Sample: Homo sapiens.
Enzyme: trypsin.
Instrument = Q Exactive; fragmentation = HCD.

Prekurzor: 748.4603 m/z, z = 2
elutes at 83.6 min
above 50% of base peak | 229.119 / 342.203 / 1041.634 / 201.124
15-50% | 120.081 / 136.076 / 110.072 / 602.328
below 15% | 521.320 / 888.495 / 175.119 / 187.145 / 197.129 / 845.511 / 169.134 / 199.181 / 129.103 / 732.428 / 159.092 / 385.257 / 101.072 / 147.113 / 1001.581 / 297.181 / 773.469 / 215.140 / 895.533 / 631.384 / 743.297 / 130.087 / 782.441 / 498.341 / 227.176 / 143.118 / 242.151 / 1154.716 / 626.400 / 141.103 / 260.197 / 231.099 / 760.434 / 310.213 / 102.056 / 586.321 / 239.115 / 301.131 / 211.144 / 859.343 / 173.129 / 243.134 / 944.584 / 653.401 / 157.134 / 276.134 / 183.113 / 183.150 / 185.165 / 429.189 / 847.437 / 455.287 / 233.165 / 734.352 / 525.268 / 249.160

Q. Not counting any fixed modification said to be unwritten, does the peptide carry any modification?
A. Yes, modified as follows: a diglycine remnant of ubiquitin on K9.

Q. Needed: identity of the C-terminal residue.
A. Lysine (K)

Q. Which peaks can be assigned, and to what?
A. 147.113 [y1] | 260.197 [y2] | 631.384 [y4] | 732.428 [y5] | 845.511 [y6] | 944.584 [y7] | 1041.634 [y8] | 521.320 [y8^2] | 1154.716 [y9] | 229.119 [b2] | 342.203 [b3] | 455.287 [b4] | 129.103 [y1-H2O] | 130.087 [y1-NH3] | 201.124 [a2] | 169.134 [int PV-CO] | 183.150 [int LP-CO] | 187.145 [int IT-CO] | 197.129 [int PV] | 199.181 [int IL-CO] | 211.144 [int LP] | 215.140 [int IT] | 227.176 [int IL] | 243.134 [int EL] | 310.213 [int LPV] | 586.321 [int ITK[GG]E] | 653.401 [int PVITK[GG]] | 782.441 [int PVITK[GG]E] | 102.056 [Imm-E]

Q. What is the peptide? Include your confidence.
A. DILLPVITK[GG]ELK, 99%

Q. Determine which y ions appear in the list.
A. y1, y2, y4, y5, y6, y7, y8 and y9.